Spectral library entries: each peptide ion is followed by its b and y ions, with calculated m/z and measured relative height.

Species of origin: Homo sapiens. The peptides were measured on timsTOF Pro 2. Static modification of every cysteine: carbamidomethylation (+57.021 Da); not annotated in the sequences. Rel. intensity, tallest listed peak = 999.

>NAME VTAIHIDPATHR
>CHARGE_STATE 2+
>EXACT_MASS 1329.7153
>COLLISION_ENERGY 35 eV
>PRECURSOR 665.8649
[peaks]
946.49;999 <y(8)>
581.32;977 <y(5)>
272.16;727 <b(3)>
635.39;576 <b(6)>
522.30;402 <b(5)>
809.43;304 <y(7)>
750.41;271 <b(7)>
696.34;250 <y(6)>
847.47;239 <b(8)>
1130.61;228 <y(10)>
385.24;119 <b(4)>

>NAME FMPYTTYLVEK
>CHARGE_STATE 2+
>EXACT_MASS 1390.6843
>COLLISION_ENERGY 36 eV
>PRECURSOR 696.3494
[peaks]
1113.58;999 <y(9)>
752.42;803 <y(6)>
853.47;782 <y(7)>
1016.53;565 <y(8)>
488.31;456 <y(4)>
651.37;456 <y(5)>

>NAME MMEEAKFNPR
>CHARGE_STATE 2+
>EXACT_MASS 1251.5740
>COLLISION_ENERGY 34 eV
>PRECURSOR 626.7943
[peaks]
661.38;999 <y(5)>
533.28;740 <y(4)>
861.46;723 <y(7)>
732.42;646 <y(6)>
990.50;612 <y(8)>
1121.54;405 <y(9)>
263.09;241 <b(2)>
386.21;181 <y(3)>
981.42;181 <b(8)>
867.37;172 <b(7)>
392.13;138 <b(3)>

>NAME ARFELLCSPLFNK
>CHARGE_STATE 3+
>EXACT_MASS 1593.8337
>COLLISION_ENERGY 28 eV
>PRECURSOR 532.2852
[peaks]
504.26;999 <b(4)>
618.36;842 <y(5)>
617.34;831 <b(5)>
546.30;614 <y(9)++>
705.39;590 <y(6)>
865.42;566 <y(7)>
309.68;554 <y(5)++>
375.21;554 <b(3)>
408.22;481 <y(3)>
730.42;361 <b(6)>
978.51;361 <y(8)>
521.31;253 <y(4)>
445.73;132 <b(7)++>

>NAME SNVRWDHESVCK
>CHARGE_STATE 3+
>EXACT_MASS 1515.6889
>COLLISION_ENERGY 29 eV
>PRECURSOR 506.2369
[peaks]
556.25;999 <b(9)++>
380.18;810 <y(6)++>
307.14;706 <y(2)>
758.36;629 <b(6)>
530.73;568 <y(8)++>
448.21;551 <b(7)++>
512.73;525 <b(8)++>
622.29;500 <y(5)>
379.68;413 <b(6)++>
457.25;413 <b(4)>
406.21;362 <y(3)>
658.31;327 <y(10)++>
759.35;267 <y(6)>
1024.46;224 <b(8)>
493.24;190 <y(4)>
1111.49;172 <b(9)>
643.33;103 <b(5)>

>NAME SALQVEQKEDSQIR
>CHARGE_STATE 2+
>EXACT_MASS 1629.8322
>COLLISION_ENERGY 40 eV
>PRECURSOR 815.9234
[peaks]
503.29;999 <y(4)>
747.36;988 <y(6)>
272.16;943 <b(3)>
875.46;433 <y(7)>
1013.53;411 <b(9)>
1132.56;400 <y(9)>
499.29;300 <b(5)>
1128.55;300 <b(10)>
288.20;289 <y(2)>
400.22;289 <b(4)>
618.32;266 <y(5)>
1359.69;266 <y(11)>
416.26;255 <y(3)>
628.33;255 <b(6)>
1003.52;155 <y(8)>
1231.63;133 <y(10)>
756.39;111 <b(7)>
1343.64;111 <b(12)>

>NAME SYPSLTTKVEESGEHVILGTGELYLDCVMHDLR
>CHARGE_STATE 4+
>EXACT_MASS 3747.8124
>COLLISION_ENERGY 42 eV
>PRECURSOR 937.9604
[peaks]
403.23;999 <y(3)>
540.29;873 <y(4)>
929.47;809 <b(17)++>
1045.46;809 <y(8)>
1321.60;721 <y(10)>
649.32;607 <b(6)>
288.20;582 <y(2)>
946.46;557 <y(16)++>
1121.06;557 <y(19)++>
1014.52;519 <b(19)++>
889.91;379 <y(15)++>
671.33;341 <y(5)>
823.39;341 <b(15)++>
1106.57;341 <b(10)>
1158.07;341 <b(22)++>
661.30;303 <y(10)++>
1052.53;303 <y(18)++>
1322.65;303 <b(12)>
1158.54;291 <y(9)>
770.40;126 <y(6)>
872.92;126 <b(16)++>
1434.69;126 <y(11)>